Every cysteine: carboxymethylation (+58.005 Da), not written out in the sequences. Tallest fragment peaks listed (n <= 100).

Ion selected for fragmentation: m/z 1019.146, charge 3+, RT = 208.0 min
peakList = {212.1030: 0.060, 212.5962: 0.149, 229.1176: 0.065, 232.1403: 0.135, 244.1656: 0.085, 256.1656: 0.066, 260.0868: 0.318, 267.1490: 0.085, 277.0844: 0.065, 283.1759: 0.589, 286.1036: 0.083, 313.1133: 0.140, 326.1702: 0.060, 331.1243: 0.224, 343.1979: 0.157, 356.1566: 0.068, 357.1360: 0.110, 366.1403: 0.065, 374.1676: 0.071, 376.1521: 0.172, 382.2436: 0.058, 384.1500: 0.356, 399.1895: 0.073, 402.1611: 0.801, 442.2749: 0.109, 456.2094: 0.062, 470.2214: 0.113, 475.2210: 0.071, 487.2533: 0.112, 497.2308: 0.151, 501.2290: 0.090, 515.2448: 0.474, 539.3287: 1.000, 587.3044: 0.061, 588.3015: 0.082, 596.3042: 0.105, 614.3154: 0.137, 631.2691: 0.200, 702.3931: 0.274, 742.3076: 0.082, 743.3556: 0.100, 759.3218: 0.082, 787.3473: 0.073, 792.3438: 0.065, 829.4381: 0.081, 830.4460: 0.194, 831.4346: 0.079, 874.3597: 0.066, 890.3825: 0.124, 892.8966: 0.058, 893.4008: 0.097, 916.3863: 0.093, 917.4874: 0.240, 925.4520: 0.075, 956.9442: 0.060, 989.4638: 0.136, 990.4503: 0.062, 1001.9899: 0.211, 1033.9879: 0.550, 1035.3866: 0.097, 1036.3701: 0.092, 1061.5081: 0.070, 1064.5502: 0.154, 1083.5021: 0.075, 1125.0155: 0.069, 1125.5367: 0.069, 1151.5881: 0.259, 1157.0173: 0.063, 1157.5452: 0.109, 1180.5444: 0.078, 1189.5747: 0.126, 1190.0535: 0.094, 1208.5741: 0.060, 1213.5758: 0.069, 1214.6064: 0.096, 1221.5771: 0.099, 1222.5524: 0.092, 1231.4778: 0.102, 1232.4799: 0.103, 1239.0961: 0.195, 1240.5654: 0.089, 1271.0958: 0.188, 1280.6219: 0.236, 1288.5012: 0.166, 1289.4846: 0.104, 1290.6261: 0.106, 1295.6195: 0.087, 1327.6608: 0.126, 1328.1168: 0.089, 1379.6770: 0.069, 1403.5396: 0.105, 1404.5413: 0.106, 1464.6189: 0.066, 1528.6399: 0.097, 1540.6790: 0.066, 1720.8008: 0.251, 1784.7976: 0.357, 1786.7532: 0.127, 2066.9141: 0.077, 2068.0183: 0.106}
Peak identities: {"internal VE": 229.1176, "y2": 232.1403, "internal AAI": 256.1656, "b3": 260.0868, "internal EM(+15.99)": 277.0844, "internal PGK": 283.1759, "b4-H2O": 313.1133, "b4": 331.1243, "a5": 374.1676, "internal VEM(+15.99)": 376.1521, "internal VPGK": 382.2436, "b5-H2O": 384.1500, "b5": 402.1611, "y4": 442.2749, "internal VEM(+15.99)V": 475.2210, "a6": 487.2533, "b6-H2O": 497.2308, "b6": 515.2448, "y5": 539.3287, "b7-H2O": 596.3042, "b7": 614.3154, "y6": 702.3931, "b8": 743.3556, "y7": 830.4460, "b9": 890.3825, "y15^2": 892.8966, "y15^2 M+1": 893.4008, "y8": 917.4874, "y16^2": 956.9442, "b10": 989.4638, "y18-CH4SO^2": 1001.9899, "y18^2": 1033.9879, "y9": 1064.5502, "y19^2": 1083.5021, "b12-H2O": 1125.5367, "y10": 1151.5881, "y20^2": 1157.0173, "y21^2": 1221.5771, "y22-CH4SO^2": 1239.0961, "y22^2": 1271.0958, "y11": 1280.6219, "y23^2": 1327.6608, "y12": 1379.6770, "y15-CH4SO": 1720.8008, "y15": 1784.7976}
Peptide call: SGDAAIVEM(+15.99)VPGKPM(+15.99)CVESFSQYPPLGR, very high
Modified residues: oxidation on M9 and oxidation on M15; Intensity explained: 65%; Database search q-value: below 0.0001; Precursor neutral mass: 3054.416 Da; Order not shown by the fragments: S1-D3, P11-G12, P14-C16, P25-L26, G27-R28

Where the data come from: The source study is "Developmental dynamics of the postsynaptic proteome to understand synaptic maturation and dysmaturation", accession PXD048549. The study covers Callithrix jacchus and Mus musculus. Sample details: health: normal; time: adult; extract: postsynaptic density fraction. Proteins were subjected to digestion with trypsin. Fragment spectra were generated by HCD and measured on Q Exactive HF-X.